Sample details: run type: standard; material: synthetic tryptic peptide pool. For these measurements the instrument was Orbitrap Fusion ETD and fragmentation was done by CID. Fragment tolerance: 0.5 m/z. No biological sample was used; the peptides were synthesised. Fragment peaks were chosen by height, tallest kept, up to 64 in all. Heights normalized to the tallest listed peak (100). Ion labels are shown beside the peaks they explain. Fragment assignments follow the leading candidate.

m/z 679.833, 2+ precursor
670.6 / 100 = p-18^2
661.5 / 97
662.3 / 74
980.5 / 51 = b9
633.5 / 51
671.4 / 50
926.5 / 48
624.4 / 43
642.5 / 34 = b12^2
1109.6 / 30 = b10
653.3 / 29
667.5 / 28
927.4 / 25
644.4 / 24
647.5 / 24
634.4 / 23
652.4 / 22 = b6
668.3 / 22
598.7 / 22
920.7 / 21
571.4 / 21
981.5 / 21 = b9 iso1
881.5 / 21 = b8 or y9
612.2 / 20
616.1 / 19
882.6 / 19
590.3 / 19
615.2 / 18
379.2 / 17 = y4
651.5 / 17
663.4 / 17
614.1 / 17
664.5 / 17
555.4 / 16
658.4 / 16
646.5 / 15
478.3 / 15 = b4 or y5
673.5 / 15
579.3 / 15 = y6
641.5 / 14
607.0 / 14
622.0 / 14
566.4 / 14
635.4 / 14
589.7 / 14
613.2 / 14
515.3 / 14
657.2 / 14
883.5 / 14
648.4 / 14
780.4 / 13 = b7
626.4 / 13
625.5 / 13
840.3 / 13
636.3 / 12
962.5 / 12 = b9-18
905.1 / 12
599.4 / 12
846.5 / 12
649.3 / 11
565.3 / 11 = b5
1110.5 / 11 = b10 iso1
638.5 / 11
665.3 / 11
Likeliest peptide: VHIQSSQTVESSG
Certainty: 99%
PTMs: none
Calculated monoisotopic mass: 1357.6474 Da
Backbone bonds with an ion: 6 of 12